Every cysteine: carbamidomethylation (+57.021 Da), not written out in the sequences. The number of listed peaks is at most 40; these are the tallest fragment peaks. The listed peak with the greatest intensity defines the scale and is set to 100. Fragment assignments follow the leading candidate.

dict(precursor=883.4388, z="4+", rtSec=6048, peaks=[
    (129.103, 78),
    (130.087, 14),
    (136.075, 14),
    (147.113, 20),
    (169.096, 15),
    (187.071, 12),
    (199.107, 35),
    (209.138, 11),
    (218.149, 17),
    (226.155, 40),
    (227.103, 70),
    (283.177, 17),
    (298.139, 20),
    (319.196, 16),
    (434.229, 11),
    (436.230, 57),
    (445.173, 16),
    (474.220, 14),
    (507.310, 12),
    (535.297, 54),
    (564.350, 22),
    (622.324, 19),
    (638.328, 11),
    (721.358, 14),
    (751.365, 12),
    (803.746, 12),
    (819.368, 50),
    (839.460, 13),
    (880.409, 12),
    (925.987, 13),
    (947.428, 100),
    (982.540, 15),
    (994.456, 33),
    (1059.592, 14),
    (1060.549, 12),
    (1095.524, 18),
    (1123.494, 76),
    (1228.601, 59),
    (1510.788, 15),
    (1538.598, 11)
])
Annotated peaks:
  129.103 y1-H2O
  130.087 y1-NH3
  147.113 y1
  169.096 internal-PA
  187.071 internal-EG
  199.107 internal-EP-CO
  218.149 y2
  226.155 internal-PK
  227.103 internal-EP
  283.177 internal-GPK
  298.139 internal-PEA
  319.196 y3
  434.229 y4
  436.230 b4
  445.173 internal-PEAM[+15.9949]
  474.220 y9++
  535.297 b5
  622.324 b6
  751.365 b7
  880.409 b8
  925.987 y18++
  947.428 y9
  982.540 y19++
  994.456 b10
  1123.494 b11
  1228.601 y12
  1510.788 y15
Proposed peptide: AQVHVSEEGGEPEAM[+15.9949]LQVLGPKPALPEGTEDTAK (confidence 0.90)
Modified residues: oxidation on M15; Chemical formula: C151H244N40O55S; Calculated monoisotopic mass: 3529.7246 Da; Error: +0.4 ppm; Share of listed intensity explained: 80%; Cleavages seen: 16 of 33; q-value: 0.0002; Protein's organism: Mus musculus; Stretches of unproven order: A1-H4, P12-M15, Q17-L19, G20-K22, P23-L25, P26-E30

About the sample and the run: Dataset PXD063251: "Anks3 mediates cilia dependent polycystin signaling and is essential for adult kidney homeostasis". Organism of origin: Mus musculus. Sample conditions: strain: Pkd1 flox/flox; Pax8rtTA; TetOCre; material: primary kidney cell culture; extract: anti-Anks3 immunoprecipitate, 75 kDa gel band. Digestion of the proteins employed trypsin. MS used: Q Exactive Plus.